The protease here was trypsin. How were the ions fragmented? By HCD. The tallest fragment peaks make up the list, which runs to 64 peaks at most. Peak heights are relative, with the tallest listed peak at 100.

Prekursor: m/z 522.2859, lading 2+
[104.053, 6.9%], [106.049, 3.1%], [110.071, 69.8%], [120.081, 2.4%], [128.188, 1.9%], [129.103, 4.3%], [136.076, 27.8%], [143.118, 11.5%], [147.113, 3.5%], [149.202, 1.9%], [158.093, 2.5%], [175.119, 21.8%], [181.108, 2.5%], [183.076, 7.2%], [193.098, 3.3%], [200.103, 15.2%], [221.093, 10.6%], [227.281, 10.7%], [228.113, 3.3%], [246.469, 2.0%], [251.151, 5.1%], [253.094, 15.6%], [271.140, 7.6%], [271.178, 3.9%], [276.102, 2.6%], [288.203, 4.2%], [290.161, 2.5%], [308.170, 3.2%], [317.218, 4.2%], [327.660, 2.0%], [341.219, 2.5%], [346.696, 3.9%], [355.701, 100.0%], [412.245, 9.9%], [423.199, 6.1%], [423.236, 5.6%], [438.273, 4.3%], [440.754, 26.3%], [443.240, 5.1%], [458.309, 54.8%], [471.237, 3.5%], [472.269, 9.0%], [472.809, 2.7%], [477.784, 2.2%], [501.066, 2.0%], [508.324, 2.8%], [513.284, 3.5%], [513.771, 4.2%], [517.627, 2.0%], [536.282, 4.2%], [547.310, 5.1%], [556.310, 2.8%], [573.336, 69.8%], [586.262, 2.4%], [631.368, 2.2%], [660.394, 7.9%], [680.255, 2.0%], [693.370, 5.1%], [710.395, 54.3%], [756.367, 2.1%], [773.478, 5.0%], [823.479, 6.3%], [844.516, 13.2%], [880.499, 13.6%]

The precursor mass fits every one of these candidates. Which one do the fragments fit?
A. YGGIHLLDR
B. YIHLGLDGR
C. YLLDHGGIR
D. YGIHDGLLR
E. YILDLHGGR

YGIHDGLLR, labeled D.

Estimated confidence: 0.99
Marked peaks: 110.071 (immonium H); 136.076 (immonium Y); 158.093 (y1-NH3); 175.119 (y1); 193.098 (a2); 221.093 (b2); 251.151 (internal IH); 253.094 (internal HD); 271.178 (y2-NH3); 288.203 (y2); 308.170 (internal GIH); 346.696 (y6-H2O++); 355.701 (y6++); 412.245 (y7++); 423.199 (internal GIHD); 440.754 (y8++); 443.240 (a4); 458.309 (y4); 471.237 (b4); 513.284 (parent-H2O++); 513.771 (parent-NH3++); 556.310 (y5-NH3); 573.336 (y5); 586.262 (b5); 693.370 (y6-NH3); 710.395 (y6); 756.367 (b7); 823.479 (y7); 880.499 (y8)